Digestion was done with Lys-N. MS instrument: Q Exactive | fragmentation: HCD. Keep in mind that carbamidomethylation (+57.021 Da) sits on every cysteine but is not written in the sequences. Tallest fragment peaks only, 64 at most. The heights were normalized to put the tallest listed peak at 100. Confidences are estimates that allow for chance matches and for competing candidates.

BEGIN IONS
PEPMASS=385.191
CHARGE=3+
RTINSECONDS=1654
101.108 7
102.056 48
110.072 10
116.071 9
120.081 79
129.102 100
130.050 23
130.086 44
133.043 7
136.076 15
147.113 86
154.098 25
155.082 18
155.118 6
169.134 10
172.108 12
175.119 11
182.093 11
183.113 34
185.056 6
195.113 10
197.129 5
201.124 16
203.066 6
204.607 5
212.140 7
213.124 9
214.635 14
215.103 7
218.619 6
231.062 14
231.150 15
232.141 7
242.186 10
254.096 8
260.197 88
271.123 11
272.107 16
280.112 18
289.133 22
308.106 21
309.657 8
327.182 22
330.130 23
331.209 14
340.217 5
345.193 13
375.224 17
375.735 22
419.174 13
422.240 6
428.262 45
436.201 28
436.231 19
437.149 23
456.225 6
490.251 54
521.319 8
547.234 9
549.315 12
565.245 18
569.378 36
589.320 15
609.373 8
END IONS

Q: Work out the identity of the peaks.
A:
- 147.113: y1 +K
- 260.197: y2 +I
- 375.224: y3 +D
- 490.251: y4 +D
- 589.320: y5 +V
- 289.133: b2 +KC
- 436.201: b3 +F
- 565.245: b4 +E
- 129.102: y1-H2O
- 130.086: y1-NH3
- 242.186: y2-H2O
- 271.123: b2-H2O
- 272.107: b2-NH3
- 419.174: b3-NH3
- 547.234: b4-H2O
- 101.108: a1
- 330.130: VDD internal
- 437.149: CFE internal
- 102.056: imm. E
- 120.081: imm. F
- 133.043: imm. C(cam)

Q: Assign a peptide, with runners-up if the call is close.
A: KCFEVDDIK - 99%

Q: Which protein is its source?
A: 40S ribosomal protein S6 (A0A1I8JR67), residues 12 to 20 (shared; other genes: 3).

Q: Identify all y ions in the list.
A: y1, y2, y3, y4 and y5.

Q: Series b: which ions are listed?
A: b2, b3 and b4.